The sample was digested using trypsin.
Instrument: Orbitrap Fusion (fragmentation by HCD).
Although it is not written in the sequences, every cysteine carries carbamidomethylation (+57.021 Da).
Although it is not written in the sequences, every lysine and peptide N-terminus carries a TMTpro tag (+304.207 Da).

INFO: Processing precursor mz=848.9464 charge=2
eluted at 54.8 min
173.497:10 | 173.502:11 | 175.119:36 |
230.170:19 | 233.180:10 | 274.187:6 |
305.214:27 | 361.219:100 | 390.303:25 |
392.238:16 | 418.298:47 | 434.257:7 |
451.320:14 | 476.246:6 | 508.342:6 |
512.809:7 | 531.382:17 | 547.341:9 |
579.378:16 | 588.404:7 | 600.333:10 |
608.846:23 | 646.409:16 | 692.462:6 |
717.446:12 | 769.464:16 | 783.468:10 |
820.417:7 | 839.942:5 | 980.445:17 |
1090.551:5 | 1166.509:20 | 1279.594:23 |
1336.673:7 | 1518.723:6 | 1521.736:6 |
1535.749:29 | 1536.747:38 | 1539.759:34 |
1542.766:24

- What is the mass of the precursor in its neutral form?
  1695.878 Da, from (m/z − 1.00728) × 2.

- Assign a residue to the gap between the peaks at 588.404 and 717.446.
  It works out to 129.042, which fits glutamate (E) (residue mass 129.043).

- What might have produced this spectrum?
  LLGECSGSIDSVR
Conf.: very strong, 99%

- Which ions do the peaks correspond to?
  y1 = 175.119, y2 = 274.187, tag ion = 305.214, y3 = 361.219, a1 = 390.303, b1 = 418.298, y4 = 476.246, b2 = 531.382, b3 = 588.404, b4 = 717.446, y8 = 820.417, precursor-H2O^2 = 839.942, y9 = 980.445, b8-H2O = 1090.551, y11 = 1166.509, y12 = 1279.594, b10 = 1336.673

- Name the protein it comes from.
  Spectrin repeat containing nuclear envelope protein 1 (Syne1, A0ABK0LEP2), residues 8400 to 8412; number of other genes with the same peptide: 1.